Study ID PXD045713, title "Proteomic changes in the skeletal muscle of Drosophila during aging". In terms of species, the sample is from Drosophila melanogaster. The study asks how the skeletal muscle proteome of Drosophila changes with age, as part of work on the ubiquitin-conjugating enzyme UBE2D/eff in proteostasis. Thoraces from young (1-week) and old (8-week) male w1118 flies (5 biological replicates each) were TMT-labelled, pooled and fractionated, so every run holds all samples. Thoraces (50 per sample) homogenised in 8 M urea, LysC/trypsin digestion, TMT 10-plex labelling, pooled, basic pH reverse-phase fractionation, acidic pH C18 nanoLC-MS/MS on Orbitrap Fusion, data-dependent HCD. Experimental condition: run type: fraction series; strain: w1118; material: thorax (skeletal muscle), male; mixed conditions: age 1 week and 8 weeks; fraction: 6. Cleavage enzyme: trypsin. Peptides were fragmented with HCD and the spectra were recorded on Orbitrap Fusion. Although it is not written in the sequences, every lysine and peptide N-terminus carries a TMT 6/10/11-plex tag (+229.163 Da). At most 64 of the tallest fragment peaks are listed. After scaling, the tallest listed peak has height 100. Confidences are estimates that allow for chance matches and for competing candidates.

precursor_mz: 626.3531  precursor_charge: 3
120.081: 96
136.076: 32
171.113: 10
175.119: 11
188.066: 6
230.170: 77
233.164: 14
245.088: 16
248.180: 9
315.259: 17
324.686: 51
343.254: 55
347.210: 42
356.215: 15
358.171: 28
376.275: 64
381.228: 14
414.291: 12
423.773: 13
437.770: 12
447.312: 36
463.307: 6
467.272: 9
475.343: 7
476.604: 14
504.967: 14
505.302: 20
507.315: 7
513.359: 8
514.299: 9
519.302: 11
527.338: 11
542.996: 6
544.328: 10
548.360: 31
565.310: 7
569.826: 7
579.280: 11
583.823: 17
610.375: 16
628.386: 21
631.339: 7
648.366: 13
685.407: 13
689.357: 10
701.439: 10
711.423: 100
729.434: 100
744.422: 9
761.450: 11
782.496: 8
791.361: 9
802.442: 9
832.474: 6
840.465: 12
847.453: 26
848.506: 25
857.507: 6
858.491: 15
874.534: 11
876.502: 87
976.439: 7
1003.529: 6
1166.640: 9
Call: RFDLIYEYTAK
Confidence: 0.90
PTMs: only the fixed ones
Error: -6.7 ppm
Matched intensity: 50%
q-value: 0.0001
Observed mass: 1876.037 Da
Peak annotations: 711.42 y4, 120.08 Imm-F, 230.17 tag ion, 376.28 y1, 324.69 b3^2, 347.21 y4-H2O^2, 447.31 y2, 136.08 Imm-Y, 548.36 y3, 583.82 b7^2, 356.22 y4^2, 381.23 b4^2, 648.37 b3, 437.77 b5^2, 840.47 y5, 519.30 b6^2, 874.53 b5, 761.45 b4, 1166.64 b7, 744.42 b4-NH3, 631.34 b3-NH3, 857.51 b5-NH3, 1003.53 y6